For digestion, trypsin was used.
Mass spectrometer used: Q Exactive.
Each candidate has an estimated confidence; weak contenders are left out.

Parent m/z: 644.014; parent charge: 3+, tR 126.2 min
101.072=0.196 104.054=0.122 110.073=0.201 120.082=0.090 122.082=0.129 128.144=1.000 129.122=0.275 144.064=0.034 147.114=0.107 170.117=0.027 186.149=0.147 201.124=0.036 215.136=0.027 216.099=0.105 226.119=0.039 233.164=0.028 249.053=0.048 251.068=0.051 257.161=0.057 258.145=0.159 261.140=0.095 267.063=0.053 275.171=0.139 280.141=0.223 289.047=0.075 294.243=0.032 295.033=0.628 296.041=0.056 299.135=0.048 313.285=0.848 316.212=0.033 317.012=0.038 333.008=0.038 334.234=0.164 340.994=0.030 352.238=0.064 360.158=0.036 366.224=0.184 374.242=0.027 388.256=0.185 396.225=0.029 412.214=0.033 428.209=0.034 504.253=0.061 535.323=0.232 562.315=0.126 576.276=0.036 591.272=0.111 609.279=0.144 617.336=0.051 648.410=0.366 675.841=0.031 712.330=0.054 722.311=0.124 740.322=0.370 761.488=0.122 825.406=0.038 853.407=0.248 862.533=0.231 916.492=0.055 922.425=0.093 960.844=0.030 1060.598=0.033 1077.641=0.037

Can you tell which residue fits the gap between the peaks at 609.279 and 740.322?
The peaks are 131.043 apart, matching methionine (M) with residue mass 131.040.

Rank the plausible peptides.
AAHPMTMLSQTLLFLQK, 99%

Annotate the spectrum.
y1 (147.114), y2 (275.171), y3 (388.256), y4 (535.323), y5 (648.410), y6 (761.488), y7 (862.533), y9 (1077.641), b3 (280.141), b6 (609.279), b7 (740.322), b8 (853.407), y2-H2O (257.161), y2-NH3 (258.145), y9-NH3 (1060.598), b6-H2O (591.272), b7-H2O (722.311), b9-H2O (922.425), b11-H2O++ (576.276), a7 (712.330), a8 (825.406), internal LLF (374.242), imm. Q (101.072), imm. M (104.054), imm. H (110.073), imm. F (120.082)